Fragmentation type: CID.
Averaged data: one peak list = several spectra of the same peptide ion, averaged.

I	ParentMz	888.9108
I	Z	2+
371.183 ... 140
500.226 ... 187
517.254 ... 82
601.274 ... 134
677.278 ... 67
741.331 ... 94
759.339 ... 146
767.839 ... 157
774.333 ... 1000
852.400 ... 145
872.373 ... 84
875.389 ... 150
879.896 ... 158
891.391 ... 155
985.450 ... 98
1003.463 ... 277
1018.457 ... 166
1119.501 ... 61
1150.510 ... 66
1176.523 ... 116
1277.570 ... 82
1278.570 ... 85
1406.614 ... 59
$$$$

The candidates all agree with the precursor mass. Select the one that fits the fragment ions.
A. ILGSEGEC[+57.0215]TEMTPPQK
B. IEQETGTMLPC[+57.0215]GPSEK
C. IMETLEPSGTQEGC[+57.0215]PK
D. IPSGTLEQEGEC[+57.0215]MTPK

Option B: IEQETGTMLPC[+57.0215]GPSEK. Matches (b and y ions) = 2 for A, 14 for B, 0 for C and 0 for D.

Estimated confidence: 99%
Labelled peaks: 774.333 is y7 | 1003.463 is b9 | 500.226 is b4 | 1018.457 is y9 | 879.896 is precursor-H2O++ | 767.839 is y14++ | 759.339 is b7 | 371.183 is b3 | 601.274 is b5 | 1176.523 is y11 | 985.450 is b9-H2O | 741.331 is b7-H2O | 1278.570 is y12 iso1 | 872.373 is b8-H2O | 517.254 is y5 | 1277.570 is y12 | 677.278 is y6 | 1119.501 is y10 | 1406.614 is y13